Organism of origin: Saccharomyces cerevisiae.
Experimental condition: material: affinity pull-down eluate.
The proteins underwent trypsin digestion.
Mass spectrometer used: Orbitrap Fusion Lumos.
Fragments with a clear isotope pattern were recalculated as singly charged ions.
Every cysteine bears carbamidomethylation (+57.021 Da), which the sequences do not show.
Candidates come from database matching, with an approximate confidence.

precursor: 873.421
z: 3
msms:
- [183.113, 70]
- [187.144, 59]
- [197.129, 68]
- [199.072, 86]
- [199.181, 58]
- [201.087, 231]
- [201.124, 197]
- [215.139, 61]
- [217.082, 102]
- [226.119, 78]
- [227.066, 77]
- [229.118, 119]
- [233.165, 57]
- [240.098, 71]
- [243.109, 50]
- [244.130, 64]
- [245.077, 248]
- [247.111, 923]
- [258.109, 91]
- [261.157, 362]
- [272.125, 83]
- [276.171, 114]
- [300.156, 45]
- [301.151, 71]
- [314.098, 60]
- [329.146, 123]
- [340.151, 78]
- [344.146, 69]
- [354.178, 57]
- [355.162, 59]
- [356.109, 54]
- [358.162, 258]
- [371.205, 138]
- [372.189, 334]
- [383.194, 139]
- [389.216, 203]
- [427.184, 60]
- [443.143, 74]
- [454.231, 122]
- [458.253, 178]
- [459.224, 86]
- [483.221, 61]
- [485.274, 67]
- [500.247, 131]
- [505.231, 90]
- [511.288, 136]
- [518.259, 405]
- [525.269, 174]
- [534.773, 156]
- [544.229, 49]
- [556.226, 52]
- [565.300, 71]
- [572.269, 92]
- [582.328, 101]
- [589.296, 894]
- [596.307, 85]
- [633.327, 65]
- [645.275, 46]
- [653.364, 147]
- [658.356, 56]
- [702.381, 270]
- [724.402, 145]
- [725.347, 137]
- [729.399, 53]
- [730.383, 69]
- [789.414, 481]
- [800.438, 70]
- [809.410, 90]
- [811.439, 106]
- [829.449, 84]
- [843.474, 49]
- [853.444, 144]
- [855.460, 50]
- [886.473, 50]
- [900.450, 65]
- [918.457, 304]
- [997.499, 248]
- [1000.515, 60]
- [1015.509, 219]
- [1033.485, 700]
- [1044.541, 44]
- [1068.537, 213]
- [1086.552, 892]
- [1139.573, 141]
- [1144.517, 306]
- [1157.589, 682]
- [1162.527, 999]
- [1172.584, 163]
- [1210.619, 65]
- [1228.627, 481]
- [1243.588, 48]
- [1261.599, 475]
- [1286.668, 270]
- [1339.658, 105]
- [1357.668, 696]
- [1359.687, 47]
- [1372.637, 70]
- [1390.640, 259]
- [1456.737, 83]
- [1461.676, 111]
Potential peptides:
1) EDLFKPVGEAAAEVEDESIAEQNK [99%]
Modified residues: none | Calculated mass: 2617.2395 Da | Cleavages seen: 21 of 23 | From protein: Zinc finger chaperone ZPR1 (ZPR1, P53303) | Position in protein: 6-29 | Residues whose order the peaks leave open: E1-D2, N23-K24
Fragment annotation:
ion	m/z
y2	261.16
y3	389.22
y4	518.26
y5	589.30
y6	702.38
y7	789.41
y8	918.46
y9	1033.49
y10	1162.53
y11	1261.60
y12	1390.64
y13	1461.68
b2	245.08
b3	358.16
b4	505.23
b5	633.33
b6	730.38
b7	829.45
b8	886.47
b9	1015.51
b10	1086.55
b11	1157.59
b12	1228.63
b13	1357.67
b14	1456.74
y2-17	244.13
y3-18	371.21
y3-17	372.19
y4-18	500.25
y5-17	572.27
y8-18	900.45
y10-18	1144.52
y11-18	1243.59
y12-18	1372.64
b2-18	227.07
b3-18	340.15
b7-18	811.44
b9-18	997.50
b10-18	1068.54
b10-18^2	534.77
b11-18	1139.57
b12-18	1210.62
b13-18	1339.66
a2	217.08
int SI-18	183.11
int PV	197.13
int EA	201.09
int SI	201.12
int DL	229.12
int EQ-18	240.10
int QN	243.11
int EQ	258.11
int EAA	272.13
int FK	276.17
int AEV	300.16
int AEQ	329.15
int VED	344.15
int PVGE	383.19
int PVGEA	454.23
int PVGEAA	525.27